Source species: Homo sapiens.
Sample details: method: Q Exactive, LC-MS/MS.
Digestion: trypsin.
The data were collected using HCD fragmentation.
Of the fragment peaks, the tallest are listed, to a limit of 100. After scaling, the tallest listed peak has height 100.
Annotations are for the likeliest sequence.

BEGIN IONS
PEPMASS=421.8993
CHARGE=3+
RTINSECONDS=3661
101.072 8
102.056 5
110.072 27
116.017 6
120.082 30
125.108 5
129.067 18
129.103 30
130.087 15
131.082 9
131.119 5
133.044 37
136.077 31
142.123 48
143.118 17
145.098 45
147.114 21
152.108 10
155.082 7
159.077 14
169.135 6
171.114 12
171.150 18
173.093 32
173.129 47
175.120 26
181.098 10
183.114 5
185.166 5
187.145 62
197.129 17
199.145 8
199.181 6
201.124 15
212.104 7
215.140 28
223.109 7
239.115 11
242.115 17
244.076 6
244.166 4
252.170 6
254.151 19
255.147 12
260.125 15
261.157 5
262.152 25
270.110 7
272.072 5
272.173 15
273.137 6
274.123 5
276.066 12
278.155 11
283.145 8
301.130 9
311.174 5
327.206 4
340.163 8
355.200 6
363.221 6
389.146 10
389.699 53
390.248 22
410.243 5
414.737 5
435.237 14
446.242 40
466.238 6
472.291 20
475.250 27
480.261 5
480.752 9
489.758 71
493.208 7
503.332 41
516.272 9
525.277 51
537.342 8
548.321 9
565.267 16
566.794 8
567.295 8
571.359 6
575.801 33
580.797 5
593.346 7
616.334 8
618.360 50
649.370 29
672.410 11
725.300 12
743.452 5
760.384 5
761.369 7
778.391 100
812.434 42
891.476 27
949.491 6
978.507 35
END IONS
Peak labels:
131.082 → internal AS-CO
133.044 → imm. C(cam)
145.098 → internal TA-CO
155.082 → internal TA-H2O
159.077 → internal AS
173.093 → internal TA
173.129 → internal SL-CO
175.120 → y1+
183.114 → internal SL-H2O
187.145 → a2+
197.129 → b2-H2O+
201.124 → internal SL
215.140 → b2+
242.115 → internal TAS-H2O
252.170 → y4++
260.125 → internal TAS
262.152 → y2+
274.123 → internal LC(cam)
276.066 → internal C(cam)D
355.200 → b4-H2O+
389.699 → y6++
390.248 → y3+
446.242 → y7++
480.752 → y8-H2O++
489.758 → y8++
503.332 → y4+
516.272 → y9-H2O++
525.277 → y9++
566.794 → y10-H2O++
567.295 → y10-H2O++ isotope
575.801 → y10++
618.360 → y5+
760.384 → y6-H2O+
761.369 → y6-NH3+
778.391 → y6+
891.476 → y7+
978.507 → y8+
Likeliest peptide: ITASLC(cam)DLKSR, 0.99
Mods: carbamidomethylation on C6 | Precursor error: +8.5 ppm | From protein: Hydroxymethylglutaryl-CoA synthase, cytoplasmic (HMGCS1, Q01581) | Position in protein: 401-411 | Protein's organism: Homo sapiens | Precursor neutral mass: 1262.676 Da
Likely interfering peptide: ITTHYTIYPR/3 at m/z 422.23, with y2+ 272.173, y3+ 435.237, y4+ 548.321, y5+ 649.370, y6+ 812.434, y7+ 949.491